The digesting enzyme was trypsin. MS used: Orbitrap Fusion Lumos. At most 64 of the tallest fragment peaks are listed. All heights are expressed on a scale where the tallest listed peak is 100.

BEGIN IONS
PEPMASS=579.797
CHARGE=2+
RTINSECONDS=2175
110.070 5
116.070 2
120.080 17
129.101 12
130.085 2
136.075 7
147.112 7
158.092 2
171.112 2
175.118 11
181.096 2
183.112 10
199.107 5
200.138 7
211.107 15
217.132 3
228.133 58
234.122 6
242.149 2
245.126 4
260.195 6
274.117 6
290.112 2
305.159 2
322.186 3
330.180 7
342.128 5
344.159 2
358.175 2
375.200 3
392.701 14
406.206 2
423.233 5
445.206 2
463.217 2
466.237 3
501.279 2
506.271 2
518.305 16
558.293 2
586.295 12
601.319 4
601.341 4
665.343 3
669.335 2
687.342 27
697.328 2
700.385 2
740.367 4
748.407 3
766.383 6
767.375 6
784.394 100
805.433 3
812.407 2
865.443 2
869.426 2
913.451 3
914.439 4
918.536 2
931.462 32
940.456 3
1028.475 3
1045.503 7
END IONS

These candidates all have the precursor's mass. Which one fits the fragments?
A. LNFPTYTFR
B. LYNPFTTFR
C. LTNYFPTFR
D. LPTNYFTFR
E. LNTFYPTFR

A, sequence LNFPTYTFR. Count the b and y ions that match: 12 for A, 4 for B, 4 for C, 4 for D and 7 for E.

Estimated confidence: firm
Interpreted peaks:
- 784.39: y6
- 228.13: b2
- 931.46: y7
- 687.34: y5
- 120.08: imm(F)
- 211.11: b2-NH3
- 392.70: y6++
- 586.30: y4
- 175.12: y1
- 136.08: imm(Y)
- 1045.50: y8
- 200.14: a2
- 766.38: y6-H2O
- 423.23: y3
- 199.11: internal PT
- 245.13: internal FP
- 914.44: y7-NH3
- 322.19: y2
- 217.13: internal FP-CO
- 1028.48: y8-NH3
- 375.20: b3
- 913.45: y7-H2O
- 466.24: y7++
- 171.11: internal PT-CO
- 158.09: y1-NH3
- 305.16: y2-NH3
- 463.22: internal PTYT
- 406.21: y3-NH3
- 358.18: b3-NH3
- 181.10: internal PT-H2O
- 669.34: y5-H2O